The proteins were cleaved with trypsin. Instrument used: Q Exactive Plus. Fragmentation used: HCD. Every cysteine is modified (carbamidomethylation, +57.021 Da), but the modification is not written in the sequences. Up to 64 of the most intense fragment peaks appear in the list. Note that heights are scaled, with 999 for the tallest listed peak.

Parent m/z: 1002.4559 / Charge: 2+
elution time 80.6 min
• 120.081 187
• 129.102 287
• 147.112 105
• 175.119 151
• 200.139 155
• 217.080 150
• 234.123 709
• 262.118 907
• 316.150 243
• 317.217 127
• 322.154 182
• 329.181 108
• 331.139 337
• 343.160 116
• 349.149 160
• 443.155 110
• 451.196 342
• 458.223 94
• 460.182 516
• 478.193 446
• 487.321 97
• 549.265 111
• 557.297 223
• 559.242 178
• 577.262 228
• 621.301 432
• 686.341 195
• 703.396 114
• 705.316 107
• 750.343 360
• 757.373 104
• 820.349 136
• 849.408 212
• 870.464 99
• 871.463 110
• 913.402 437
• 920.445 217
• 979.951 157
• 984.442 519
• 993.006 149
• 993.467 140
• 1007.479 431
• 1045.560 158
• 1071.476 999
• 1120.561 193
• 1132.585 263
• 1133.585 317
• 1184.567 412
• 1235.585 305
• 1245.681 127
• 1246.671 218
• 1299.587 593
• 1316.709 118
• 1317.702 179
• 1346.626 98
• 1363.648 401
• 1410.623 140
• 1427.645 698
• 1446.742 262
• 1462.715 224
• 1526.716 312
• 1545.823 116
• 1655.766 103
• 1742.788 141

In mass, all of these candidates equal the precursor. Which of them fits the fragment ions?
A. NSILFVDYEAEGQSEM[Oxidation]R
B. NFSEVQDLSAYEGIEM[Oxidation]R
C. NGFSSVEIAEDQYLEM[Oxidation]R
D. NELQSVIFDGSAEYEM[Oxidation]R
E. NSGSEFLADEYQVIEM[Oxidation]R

NFSEVQDLSAYEGIEM[Oxidation]R (B). Matching the b and y ions to the spectrum gives 3 for A, 20 for B, 3 for C, 3 for D and 3 for E.

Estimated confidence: confident, 99%
Assigned peaks:
Imm-F	120.081
y1	175.119
int. SE	217.080
a2	234.123
b2	262.118
int. SEV	316.150
y2	322.154
b3-18	331.139
int. VQD	343.160
b3	349.149
y3	451.196
b4-18	460.182
b4	478.193
a5	549.265
b5	577.262
y5	621.301
y6-64	686.341
b6	705.316
y6	750.343
b7	820.349
y7-64	849.408
y7	913.402
y8-64	920.445
y8	984.442
y9-64	1007.479
y9	1071.476
y10-64	1120.561
y10	1184.567
y11-64	1235.585
y11	1299.587
y12-64	1363.648
y12-17	1410.623
y12	1427.645
y13-64	1462.715
y13	1526.716
y14	1655.766
y15	1742.788